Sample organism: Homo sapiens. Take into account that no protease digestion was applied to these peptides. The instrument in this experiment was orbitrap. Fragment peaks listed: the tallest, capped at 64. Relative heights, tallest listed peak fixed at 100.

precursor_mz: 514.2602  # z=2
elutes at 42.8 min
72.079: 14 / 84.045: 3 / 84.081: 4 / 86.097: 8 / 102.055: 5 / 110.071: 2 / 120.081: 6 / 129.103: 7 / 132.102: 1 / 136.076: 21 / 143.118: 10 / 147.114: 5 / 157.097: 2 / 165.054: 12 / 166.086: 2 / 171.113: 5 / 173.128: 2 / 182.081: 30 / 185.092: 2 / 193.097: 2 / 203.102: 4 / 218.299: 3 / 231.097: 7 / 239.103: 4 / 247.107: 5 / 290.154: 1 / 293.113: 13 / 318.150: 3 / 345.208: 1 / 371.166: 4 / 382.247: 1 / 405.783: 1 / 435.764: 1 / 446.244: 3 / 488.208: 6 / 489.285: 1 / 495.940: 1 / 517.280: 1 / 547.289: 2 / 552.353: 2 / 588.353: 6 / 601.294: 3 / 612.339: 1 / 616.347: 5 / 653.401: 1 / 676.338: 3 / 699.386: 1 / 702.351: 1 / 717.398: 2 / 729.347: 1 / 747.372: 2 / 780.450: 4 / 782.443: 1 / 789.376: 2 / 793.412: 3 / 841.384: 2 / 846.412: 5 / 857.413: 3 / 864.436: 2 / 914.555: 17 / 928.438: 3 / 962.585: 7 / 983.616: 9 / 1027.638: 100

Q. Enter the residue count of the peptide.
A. Its length is 9 residues.

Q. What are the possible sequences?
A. VAKM[Oxidation]GITEY
How sure: 99%

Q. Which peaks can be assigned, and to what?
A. {"y1": 182.081, "y7": 857.413, "y8": 928.438, "b2": 171.113, "b4": 446.244, "b6": 616.347, "b7": 717.398, "y2-H2O": 293.113, "y7-CH4SO": 793.412, "b4-CH4SO": 382.247, "b6-CH4SO": 552.353, "b7-CH4SO": 653.401, "b7-H2O": 699.386, "b8-CH4SO": 782.443, "a2": 143.118, "a6": 588.353, "int. M[Oxidation]GI": 318.150, "imm. E-H2O": 84.045, "imm. K-NH3": 84.081, "imm. L/I": 86.097, "imm. E": 102.055, "imm. Y": 136.076}

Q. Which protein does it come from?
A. Isoleucine--tRNA ligase, cytoplasmic (IARS1, P41252), residues 108 to 116.

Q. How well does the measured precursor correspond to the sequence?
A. Error in ppm: +0.3 (calculated m/z 514.2601).

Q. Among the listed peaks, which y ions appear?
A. y1, y7 and y8.

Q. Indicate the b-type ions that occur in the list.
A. b2, b4, b6 and b7.